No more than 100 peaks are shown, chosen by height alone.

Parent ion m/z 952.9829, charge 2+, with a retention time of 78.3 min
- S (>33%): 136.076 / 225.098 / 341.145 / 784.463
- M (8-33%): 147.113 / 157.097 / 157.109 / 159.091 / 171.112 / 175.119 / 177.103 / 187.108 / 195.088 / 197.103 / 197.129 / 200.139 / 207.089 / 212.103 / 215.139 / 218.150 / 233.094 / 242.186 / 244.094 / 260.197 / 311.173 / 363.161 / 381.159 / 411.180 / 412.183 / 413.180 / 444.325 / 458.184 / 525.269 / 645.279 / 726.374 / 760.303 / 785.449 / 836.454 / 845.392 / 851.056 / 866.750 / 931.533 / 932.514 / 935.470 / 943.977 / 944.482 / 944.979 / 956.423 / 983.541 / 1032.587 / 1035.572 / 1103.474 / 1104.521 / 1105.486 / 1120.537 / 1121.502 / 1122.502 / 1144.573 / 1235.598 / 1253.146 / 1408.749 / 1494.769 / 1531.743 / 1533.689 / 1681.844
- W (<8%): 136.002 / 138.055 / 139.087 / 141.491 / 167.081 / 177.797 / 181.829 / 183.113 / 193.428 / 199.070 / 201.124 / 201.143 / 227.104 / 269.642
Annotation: 147.113 (y(1) +K), 260.197 (y(2) +L), 444.325 (y(4) +AI), 784.463 (y(7) +PNE), 931.533 (y(8) +F), 1032.587 (y(9) +T), 1494.769 (y(13)), 225.098 (b(2) +HS), 411.180 (b(3) +W), 645.279 (b(5) +SF), 760.303 (b(6) +D), 1121.502 (b(9) +LTF), 242.186 (y(2)-H2O), 207.089 (b(2)-H2O), 956.423 (b(8)-H2O), 1103.474 (b(9)-H2O), 197.103 (a(2)), 943.977 (parent-H2O++), 944.482 (parent-NH3++), 341.145 (int PNE), 412.183 (int PNEA), 525.269 (int PNEAI), 159.091 (imm. W), 944.979 (parent-NH3++ 13C), 1122.502 (b(9) 13C)
Possible sequences:
- HSWSFDLTFPNEAILK - confident, 99%
Mods: none; Formula: C90H129N21O25; Calculated monoisotopic mass: 1903.9468 Da; Precursor mass error: +2.3 ppm; From protein: LOW QUALITY PROTEIN: apolipophorins-like (LOC103505251, A0A3Q0IJI9); Residues: 1207-1222; Organism: Diaphorina citri; Measured neutral mass: 1903.951 Da; Residues whose order the peaks leave open: H1-S2, S4-F5, P10-E12, A13-I14

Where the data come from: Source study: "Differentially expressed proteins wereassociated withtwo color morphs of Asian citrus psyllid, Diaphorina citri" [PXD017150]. The sample was obtained from Diaphorina citri. The enzyme used for digestion was trypsin. What were the spectra measured on? Q Exactive.